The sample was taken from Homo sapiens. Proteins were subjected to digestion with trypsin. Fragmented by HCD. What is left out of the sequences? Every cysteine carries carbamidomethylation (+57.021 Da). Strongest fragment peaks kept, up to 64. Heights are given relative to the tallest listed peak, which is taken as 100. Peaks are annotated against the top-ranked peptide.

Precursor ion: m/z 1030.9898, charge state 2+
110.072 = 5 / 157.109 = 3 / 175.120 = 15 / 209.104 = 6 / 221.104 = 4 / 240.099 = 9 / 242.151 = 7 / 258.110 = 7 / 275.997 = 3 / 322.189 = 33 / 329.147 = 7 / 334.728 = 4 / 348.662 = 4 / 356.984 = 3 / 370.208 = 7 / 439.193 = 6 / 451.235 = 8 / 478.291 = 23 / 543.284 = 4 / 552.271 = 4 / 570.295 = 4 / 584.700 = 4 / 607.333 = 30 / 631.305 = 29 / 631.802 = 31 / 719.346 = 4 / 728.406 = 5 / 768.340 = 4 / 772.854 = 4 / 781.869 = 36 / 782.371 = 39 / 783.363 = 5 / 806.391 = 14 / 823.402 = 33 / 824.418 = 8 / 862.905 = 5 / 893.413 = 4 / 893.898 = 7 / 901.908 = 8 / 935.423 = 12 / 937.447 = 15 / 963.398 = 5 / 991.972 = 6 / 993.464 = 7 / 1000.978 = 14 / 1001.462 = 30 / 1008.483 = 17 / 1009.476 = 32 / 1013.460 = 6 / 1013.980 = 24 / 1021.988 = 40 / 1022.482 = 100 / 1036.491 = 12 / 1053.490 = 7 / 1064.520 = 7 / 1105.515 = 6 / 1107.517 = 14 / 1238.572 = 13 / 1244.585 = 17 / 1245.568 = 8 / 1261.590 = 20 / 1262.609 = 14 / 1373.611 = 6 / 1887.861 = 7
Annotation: 175.120 is y1 +R, 322.189 is y2 +F, 478.291 is y3 +R, 607.333 is y4 +E, 823.402 is y6 +SE, 1053.490 is y8 +TE, 1261.590 is y10 +HA, 631.305 is y10++, 781.869 is y13++ +ATE, 242.151 is b2 +LQ, 370.208 is b3 +Q, 570.295 is b5 +EA, 937.447 is b8 +TEH, 1008.483 is b9 +A, 1238.572 is b11 +TE, 157.109 is y1-H2O, 719.346 is y5-NH3, 806.391 is y6-NH3, 935.423 is y7-NH3, 1036.491 is y8-NH3, 1107.517 is y9-NH3, 1244.585 is y10-NH3, 1373.611 is y11-NH3, 772.854 is y13-H2O++, 901.908 is y15-NH3++, 782.371 is b7-H2O, 783.363 is b7-NH3, 1021.988 is precursor-H2O++, 1022.482 is precursor-NH3++, 209.104 is internal-HA, 240.099 is internal-QE-H2O, 258.110 is internal-QE, 329.147 is internal-QEA, 439.193 is internal-ATEH, 110.072 is immonium H, 631.802 is y10++ isotope
Suggested sequence: LQQEATEHATESEERFR
Reliability: 99%
Modified residues: none
Theoretical neutral mass: 2059.9559 Da
Error: +4.4 ppm
Matched intensity: 73%
Backbone bonds with an ion: 12 of 16
Protein match: EMILIN-1 (EMILIN1, Q9Y6C2)
Residues: 692-708
Organism: Homo sapiens
Observed mass: 2059.965 Da